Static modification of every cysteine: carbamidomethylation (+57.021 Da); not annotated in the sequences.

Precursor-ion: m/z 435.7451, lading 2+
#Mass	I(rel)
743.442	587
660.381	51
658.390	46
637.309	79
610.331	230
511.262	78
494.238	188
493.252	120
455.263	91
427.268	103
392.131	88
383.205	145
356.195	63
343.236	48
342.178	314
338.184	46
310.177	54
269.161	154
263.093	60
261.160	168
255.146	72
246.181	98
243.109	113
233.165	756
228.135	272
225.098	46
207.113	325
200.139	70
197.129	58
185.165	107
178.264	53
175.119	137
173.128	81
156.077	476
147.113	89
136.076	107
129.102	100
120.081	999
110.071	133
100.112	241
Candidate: FLVQNIH
How sure: 99%
Other contenders: nothing close
Molecular formula: C41H63N11O10
Calculated mass: 869.4759 Da
Share of listed intensity explained: 62%
Cleavages seen: 5 of 6
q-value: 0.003
Taxon: Mus musculus
Measured neutral mass: 869.476 Da
Cleavage: one end was not made by the enzyme
Assignments: 110.071 imm(H); 120.081 imm(F); 156.077 y1; 200.139 int VQ-CO; 228.135 int VQ; 233.165 a2; 243.109 int QN; 261.160 b2; 269.161 y2; 342.178 int VQN; 356.195 int QNI; 383.205 y3; 455.263 int LVQN; 493.252 y4-H2O; 494.238 y4-NH3; 511.262 y4; 610.331 y5

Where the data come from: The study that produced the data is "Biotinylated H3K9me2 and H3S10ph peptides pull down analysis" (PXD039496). Sample: Mus musculus. Conditions of this sample: strain: EGFP-SSC cell line; material: spermatogonial stem cell lysate; treatment: H3S10ph peptide bait; time: 48 h differentiation co-culture; extract: biotin-streptavidin peptide pull-down, on-bead digest. The digest was prepared with trypsin. The peptides were measured on Orbitrap Fusion Lumos. Fragments with a clear isotope pattern were recalculated as singly charged ions.